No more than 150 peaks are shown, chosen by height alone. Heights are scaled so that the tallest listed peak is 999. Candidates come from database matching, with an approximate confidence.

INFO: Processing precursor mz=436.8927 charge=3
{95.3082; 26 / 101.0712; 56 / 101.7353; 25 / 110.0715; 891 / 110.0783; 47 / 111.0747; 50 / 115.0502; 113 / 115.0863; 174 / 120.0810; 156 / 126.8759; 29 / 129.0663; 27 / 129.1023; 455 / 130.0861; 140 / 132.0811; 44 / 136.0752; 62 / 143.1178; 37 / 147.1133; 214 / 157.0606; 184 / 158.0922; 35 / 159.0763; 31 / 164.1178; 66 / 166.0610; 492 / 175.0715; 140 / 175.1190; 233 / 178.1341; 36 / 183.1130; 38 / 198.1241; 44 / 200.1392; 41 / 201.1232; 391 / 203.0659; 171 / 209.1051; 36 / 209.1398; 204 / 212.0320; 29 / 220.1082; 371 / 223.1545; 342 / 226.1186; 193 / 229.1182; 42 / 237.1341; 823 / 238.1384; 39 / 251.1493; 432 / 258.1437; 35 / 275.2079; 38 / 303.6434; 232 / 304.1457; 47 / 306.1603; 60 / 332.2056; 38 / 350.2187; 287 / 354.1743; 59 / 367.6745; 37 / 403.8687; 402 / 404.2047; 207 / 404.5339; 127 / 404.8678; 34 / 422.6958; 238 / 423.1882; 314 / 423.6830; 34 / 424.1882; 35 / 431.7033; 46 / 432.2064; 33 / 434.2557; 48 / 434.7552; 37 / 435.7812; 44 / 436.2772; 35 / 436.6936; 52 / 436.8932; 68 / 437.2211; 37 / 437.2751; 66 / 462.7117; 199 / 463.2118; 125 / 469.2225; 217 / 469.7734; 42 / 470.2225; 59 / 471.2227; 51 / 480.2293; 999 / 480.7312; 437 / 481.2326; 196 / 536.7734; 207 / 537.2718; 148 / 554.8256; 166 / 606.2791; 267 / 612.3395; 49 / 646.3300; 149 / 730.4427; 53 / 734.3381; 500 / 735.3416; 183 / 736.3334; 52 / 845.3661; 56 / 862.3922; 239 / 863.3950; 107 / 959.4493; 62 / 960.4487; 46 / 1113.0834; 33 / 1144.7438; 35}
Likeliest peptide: VHLPQGAHYMR
P(correct): 99%
Alternative assignments: n/a
Modified residues: none
Error: +0.4 ppm
Source protein: Integrin alpha-IIb (ITGA2B, P08514)
Location: 682-692
Species: Homo sapiens
Assignments: 480.2293 y8 2+, 110.0715 immonium H, 237.1341 b2, 734.3381 y6, 480.7312 y8 2+ isotope, 251.1493 int. HL, 403.8687 y10 3+, 223.1545 int. HL-CO, 423.1882 y7-NH3 2+, 350.2187 b3, 606.2791 y4, 862.3922 y7, 175.1190 y1, 303.6434 y4 2+, 469.2225 y3, 536.7734 y9 2+, 404.2047 y10 3+ isotope, 209.1398 a2, 481.2326 y8 2+ 2nd isotope, 226.1186 int. PQ, 735.3416 y6 isotope, 537.2718 y9 2+ isotope, 863.3950 y7 isotope, 436.8932 prec 3+, 959.4493 y8, 136.0752 immonium Y, 306.1603 y2, 354.1743 int. PQGA, 470.2225 y3 isotope, 101.0712 immonium Q, 845.3661 y7-NH3, 111.0747 immonium H isotope, 304.1457 y4 2+ isotope, 431.7033 y7 2+, 960.4487 y8 isotope, 198.1241 int. PQ-CO, 238.1384 b2 isotope, 332.2056 b3-H2O, 367.6745 y6 2+, 209.1051 int. AH, 158.0922 y1-NH3, 432.2064 y7 2+ isotope, 129.0663 int. GA

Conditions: Source organism: Homo sapiens. Recorded for this sample: material: peripheral blood mononuclear cell nuclear extract; treatment: none (nuclear proteome); extract: nuclear extract, FASP digest; method: label-free, UPS2 spike-in. The method of fragmentation was HCD.